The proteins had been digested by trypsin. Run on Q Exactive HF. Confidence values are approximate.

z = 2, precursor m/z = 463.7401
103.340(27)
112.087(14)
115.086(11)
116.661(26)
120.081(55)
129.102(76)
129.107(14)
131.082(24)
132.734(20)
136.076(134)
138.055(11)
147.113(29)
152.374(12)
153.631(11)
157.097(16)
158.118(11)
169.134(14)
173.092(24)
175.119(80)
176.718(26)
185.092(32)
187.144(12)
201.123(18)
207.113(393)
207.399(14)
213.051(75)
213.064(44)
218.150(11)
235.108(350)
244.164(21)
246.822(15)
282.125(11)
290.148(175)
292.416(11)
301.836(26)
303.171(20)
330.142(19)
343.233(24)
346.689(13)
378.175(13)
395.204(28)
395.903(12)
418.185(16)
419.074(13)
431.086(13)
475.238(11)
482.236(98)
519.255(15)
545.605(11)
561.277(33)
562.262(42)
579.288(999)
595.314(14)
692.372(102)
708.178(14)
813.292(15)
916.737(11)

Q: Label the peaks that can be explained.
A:
m/z 112.087: imm(R-NH3)
m/z 136.076: imm(Y)
m/z 157.097: internal PS-CO
m/z 175.119: y_1
m/z 185.092: internal PS
m/z 207.113: a_2
m/z 235.108: b_2
m/z 290.148: y_5++
m/z 346.689: y_6++
m/z 378.175: y_3-NH3
m/z 395.204: y_3
m/z 482.236: y_4
m/z 561.277: y_5-H2O
m/z 562.262: y_5-NH3
m/z 579.288: y_5
m/z 692.372: y_6

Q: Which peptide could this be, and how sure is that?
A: AYIPSYGR 99%